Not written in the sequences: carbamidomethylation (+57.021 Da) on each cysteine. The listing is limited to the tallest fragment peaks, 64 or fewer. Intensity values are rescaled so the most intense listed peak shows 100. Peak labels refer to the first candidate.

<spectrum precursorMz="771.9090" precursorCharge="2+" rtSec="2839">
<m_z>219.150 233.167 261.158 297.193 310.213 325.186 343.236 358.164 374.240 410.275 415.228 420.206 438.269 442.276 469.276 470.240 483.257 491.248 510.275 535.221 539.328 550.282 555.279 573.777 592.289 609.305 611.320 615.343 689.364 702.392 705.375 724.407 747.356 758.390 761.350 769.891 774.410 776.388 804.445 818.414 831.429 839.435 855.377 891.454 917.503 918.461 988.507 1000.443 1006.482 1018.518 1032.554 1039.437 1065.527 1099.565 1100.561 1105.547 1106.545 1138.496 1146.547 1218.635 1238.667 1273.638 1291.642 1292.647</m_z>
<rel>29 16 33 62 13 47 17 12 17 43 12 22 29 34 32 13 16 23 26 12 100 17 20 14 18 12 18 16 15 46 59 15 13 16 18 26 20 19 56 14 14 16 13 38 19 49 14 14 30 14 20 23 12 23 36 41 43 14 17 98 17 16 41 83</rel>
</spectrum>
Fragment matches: 297.193 = a4, 325.186 = b4, 410.275 = a5, 438.269 = b5, 891.454 = y8, 1006.482 = y9, 1105.547 = y10, 1106.545 = y10 M+1, 1218.635 = y11
Best candidate: GPGIIVDSDLSNSIR
Reliability: fairly high, 90%
Elemental formula: C65H111N19O24
Theoretical neutral mass: 1541.8049 Da
Precursor error: -1.0 ppm
Explained intensity: 25%
Backbone bonds with an ion: 4 of 14
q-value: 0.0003
Neutral mass: 1541.803 Da

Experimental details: Derived from Arabidopsis thaliana. Sample details: extract: IgG bead affinity purification, in-gel tryptic digest. Protease: trypsin. These spectra were measured on maXis.